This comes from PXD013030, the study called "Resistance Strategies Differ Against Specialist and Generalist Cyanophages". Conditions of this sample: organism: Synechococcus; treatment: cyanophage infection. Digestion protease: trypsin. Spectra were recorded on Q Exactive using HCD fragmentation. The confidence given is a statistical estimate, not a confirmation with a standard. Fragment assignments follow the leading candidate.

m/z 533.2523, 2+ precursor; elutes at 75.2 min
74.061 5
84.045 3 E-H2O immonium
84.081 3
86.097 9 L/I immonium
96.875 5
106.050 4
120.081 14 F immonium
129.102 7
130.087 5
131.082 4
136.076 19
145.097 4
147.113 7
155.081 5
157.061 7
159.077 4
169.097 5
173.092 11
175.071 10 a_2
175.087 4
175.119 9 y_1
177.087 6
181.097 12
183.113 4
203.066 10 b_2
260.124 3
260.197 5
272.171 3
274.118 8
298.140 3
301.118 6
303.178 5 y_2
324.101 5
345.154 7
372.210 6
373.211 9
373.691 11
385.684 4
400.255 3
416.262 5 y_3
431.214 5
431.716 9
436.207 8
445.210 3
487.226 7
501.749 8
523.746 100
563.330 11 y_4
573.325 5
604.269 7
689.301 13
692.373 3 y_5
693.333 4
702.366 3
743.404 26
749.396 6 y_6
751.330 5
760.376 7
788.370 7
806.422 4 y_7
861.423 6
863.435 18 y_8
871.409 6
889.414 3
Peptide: SDGGGEFIQR (0.99)
Chemical formula: C44H68N14O17
Calculated monoisotopic mass: 1064.4887 Da
Mass error: +1.3 ppm
Explained intensity: 20%
Cleavages seen: 8 of 9
Precursor neutral mass: 1064.490 Da
Order not fixed by the main ion series: S1-D2